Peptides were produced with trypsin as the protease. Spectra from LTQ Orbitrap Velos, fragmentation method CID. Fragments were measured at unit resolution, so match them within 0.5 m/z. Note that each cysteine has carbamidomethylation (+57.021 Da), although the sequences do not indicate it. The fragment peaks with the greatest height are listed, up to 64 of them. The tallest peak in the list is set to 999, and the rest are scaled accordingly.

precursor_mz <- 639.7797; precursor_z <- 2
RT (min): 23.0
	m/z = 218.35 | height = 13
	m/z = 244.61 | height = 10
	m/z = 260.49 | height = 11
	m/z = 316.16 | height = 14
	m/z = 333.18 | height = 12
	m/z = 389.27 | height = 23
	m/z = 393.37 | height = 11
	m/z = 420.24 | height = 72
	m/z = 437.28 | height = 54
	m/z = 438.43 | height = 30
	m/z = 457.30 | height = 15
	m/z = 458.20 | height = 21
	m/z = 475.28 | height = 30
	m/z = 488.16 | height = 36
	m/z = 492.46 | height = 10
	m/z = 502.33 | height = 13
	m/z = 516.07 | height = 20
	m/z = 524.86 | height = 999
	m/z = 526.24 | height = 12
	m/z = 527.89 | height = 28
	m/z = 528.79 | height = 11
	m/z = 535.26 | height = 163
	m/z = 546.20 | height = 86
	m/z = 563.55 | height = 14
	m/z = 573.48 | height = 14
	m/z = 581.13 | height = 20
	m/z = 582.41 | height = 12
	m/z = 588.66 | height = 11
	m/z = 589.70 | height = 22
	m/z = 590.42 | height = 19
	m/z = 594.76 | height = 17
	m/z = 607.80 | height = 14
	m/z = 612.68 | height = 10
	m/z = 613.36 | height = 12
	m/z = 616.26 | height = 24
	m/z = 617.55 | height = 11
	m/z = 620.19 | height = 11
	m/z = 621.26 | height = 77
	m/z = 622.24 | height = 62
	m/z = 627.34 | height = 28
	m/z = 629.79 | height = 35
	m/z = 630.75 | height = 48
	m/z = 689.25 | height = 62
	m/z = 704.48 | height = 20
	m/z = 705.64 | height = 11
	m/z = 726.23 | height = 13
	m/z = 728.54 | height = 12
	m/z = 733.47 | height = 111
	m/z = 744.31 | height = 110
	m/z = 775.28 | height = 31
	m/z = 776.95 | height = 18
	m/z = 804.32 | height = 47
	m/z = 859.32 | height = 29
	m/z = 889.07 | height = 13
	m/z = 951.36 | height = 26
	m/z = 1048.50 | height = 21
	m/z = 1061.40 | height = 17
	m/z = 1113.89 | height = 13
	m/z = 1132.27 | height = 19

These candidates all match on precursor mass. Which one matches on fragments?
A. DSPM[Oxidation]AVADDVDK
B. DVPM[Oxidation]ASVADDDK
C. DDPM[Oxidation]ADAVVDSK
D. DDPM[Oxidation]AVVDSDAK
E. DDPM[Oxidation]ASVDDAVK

The answer is D.

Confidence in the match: 0.99
Labelled peaks: 420.24 (y4), 475.28 (b4), 524.86 (y10^2), 535.26 (y5), 546.20 (b5), 616.26 (y6-18), 627.34 (b6-18), 630.75 (prec-18^2), 733.47 (y7), 744.31 (b7), 804.32 (y8), 859.32 (b8), 951.36 (y9), 1048.50 (y10)